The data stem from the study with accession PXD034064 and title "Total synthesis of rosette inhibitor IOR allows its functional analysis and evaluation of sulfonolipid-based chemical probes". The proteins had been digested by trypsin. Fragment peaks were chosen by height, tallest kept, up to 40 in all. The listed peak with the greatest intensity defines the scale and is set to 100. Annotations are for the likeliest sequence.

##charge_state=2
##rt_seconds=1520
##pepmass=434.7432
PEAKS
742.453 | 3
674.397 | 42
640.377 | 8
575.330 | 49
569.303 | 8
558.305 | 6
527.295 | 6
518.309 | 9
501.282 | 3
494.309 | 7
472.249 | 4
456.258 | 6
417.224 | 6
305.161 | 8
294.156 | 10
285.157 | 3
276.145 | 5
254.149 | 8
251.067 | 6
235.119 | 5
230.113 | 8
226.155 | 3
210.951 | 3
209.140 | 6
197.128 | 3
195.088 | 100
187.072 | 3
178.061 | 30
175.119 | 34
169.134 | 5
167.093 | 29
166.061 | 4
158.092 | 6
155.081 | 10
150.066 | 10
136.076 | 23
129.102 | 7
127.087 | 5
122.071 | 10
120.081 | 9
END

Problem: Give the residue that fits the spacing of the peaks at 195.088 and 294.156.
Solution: The peaks are 99.068 apart, matching valine (V) with residue mass 99.068.

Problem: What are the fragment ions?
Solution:
175.12,y(1) +R
518.31,y(4) +PVF
575.33,y(5) +G
674.40,y(6) +V
195.09,b(2) +GH
294.16,b(3) +V
158.09,y(1)-NH3
305.16,y(2)-NH3
501.28,y(4)-NH3
558.31,y(5)-NH3
276.15,b(3)-H2O
167.09,a(2)
127.09,internal GP-CO
155.08,internal GP
169.13,internal PV-CO
197.13,internal PV
254.15,internal VGP
120.08,Imm-F

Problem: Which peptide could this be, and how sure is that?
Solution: {"GHVGPVFR": "98%"}

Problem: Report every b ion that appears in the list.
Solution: b2 and b3.